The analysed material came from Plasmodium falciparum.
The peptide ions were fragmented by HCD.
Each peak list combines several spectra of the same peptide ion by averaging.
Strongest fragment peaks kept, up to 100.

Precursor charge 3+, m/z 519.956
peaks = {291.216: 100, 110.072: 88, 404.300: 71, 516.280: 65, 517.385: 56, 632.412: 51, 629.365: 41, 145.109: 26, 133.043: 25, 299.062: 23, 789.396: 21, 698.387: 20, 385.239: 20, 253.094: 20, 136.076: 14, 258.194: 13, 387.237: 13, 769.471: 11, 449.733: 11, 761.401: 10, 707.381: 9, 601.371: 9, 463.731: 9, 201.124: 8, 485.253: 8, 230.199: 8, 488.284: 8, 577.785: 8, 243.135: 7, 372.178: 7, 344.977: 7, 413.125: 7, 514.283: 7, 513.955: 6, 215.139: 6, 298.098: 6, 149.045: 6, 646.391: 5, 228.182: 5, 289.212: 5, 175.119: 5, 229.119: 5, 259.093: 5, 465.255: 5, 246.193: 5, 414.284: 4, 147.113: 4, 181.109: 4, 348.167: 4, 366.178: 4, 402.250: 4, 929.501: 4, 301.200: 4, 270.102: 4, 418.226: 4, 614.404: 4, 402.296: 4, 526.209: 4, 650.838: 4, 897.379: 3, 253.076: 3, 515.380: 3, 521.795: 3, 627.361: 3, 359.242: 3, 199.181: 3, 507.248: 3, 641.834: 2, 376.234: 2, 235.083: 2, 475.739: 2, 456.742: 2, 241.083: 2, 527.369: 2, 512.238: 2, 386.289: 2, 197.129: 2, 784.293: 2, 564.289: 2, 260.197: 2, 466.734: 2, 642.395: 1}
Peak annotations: 110.072 is immonium H, 133.043 is immonium C(cam), 145.109 is whole tag, 201.124 is internal DL-CO, 215.139 is internal EL-CO, 229.119 is internal DL, 230.199 is a1, 241.083 is internal EE-H2O, 243.135 is internal EL, 253.094 is internal HD, 258.194 is b1, 259.093 is internal EE, 270.102 is internal C(+57.02)H-CO, 291.216 is y1, 298.098 is internal C(+57.02)H, 359.242 is a2, 366.178 is internal HDL, 372.178 is internal EEL, 376.234 is y5-H2O++, 385.239 is y5++, 386.289 is y2-H2O, 387.237 is b2, 404.300 is y2, 413.125 is internal C(+57.02)HD, 456.742 is y6-NH3++, 463.731 is b6++, 465.255 is y6++, 488.284 is a3, 512.238 is b7-H2O++, 513.955 is precursor-H2O+++, 514.283 is precursor-NH3+++, 516.280 is b3, 517.385 is y3, 521.795 is y7++, 526.209 is internal LC(+57.02)HD, 577.785 is b8++, 601.371 is a4, 614.404 is y4-H2O, 629.365 is b4, 632.412 is y4, 641.834 is y9-H2O++, 650.838 is y9++, 761.401 is a5, 769.471 is y5, 789.396 is b5, 929.501 is y6
Peptide candidates: {"(+144.10)-LEELC(+57.02)HDLLK(+144.10)": 0.99}
Matched intensity: 81%